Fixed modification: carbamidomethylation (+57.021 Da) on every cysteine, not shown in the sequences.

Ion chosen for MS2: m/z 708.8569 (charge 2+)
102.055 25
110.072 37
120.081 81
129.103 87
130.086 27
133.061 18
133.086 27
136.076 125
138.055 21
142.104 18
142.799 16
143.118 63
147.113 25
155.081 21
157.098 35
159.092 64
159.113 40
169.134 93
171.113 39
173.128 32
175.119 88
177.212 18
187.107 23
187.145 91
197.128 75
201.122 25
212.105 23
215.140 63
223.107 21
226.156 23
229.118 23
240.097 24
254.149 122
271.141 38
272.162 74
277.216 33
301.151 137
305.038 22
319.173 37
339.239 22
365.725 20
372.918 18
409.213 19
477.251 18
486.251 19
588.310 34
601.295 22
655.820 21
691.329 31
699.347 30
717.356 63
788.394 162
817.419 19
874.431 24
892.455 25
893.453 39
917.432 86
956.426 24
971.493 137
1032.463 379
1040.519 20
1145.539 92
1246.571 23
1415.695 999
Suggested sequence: GLTIDEAEVNEAR
Confidence in the match: very likely
Modifications: none
Precursor mass error: +7.1 ppm
Matched intensity: 30%
Backbone bonds with an ion: 8 of 12
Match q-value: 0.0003
Protein match: Alanine--tRNA ligase (ALA1, A0A8S8ZG11)
Protein positions: 580-592
Neutral mass: 1415.699 Da
Residues whose order the peaks leave open: G1-L2, V9-A12
Annotated peaks:
175.119: y1
588.310: y5
717.356: y6
788.394: y7
917.432: y8
1032.463: y9
1145.539: y10
1246.571: y11
171.113: b2
272.162: b3
699.347: y6-H2O
254.149: b3-H2O
143.118: a2
102.055: E immonium

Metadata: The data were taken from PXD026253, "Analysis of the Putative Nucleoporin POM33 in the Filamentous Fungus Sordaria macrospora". The sample originates from Sordaria macrospora. Protease: trypsin. Mass spectrometer: Q Exactive HF. The peak lists were processed by MaxQuant, which moves fragments of known charge to their 1+ m/z.